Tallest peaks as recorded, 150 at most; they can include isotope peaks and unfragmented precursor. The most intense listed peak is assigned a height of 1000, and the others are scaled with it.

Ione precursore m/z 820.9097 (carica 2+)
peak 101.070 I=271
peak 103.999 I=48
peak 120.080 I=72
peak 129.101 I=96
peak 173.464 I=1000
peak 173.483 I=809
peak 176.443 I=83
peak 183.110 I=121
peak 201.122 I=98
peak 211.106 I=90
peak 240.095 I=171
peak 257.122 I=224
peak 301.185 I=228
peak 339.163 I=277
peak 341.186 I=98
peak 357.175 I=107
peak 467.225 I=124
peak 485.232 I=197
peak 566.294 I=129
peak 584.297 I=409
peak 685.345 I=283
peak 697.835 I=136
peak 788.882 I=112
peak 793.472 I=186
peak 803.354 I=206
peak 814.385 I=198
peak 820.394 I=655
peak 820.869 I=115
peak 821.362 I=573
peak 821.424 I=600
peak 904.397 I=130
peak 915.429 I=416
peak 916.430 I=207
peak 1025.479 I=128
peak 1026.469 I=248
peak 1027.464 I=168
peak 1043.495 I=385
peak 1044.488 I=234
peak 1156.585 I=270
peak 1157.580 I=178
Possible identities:
1) EVQQLQTETPADGPK (high, 99%)
Modifications: none
Formula: C69H113N19O27
Monoisotopic mass: 1639.8053 Da
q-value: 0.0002
Precursor neutral mass: 1639.805 Da
Residues the ladder does not order: E1-Q3, P10-D12, G13-K15
Identified fragments: 101.070 [imm(Q)]; 129.101 [y1-H2O]; 201.122 [a2]; 211.106 [b2-H2O]; 257.122 [int. QQ]; 301.185 [y3]; 339.163 [b3-H2O]; 357.175 [b3]; 467.225 [b4-H2O]; 485.232 [b4]; 566.294 [y6-H2O]; 584.297 [y6]; 685.345 [y7]; 697.835 [y13-H2O++]; 814.385 [y8]; 915.429 [y9]; 916.430 [y9 iso1]; 1025.479 [y10-H2O]; 1026.469 [y10-NH3]; 1027.464 [y10-NH3 iso1]; 1043.495 [y10]; 1156.585 [y11]; 1157.580 [y11 iso1]

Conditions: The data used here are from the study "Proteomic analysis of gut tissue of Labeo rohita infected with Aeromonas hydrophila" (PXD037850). Material from Labeo rohita was analysed. Recorded for this sample: material: intestine tissue; treatment: vehicle (PBS injection); time: 48 hours post infection. The protease here was trypsin. Which instrument and fragmentation? Orbitrap Fusion and HCD.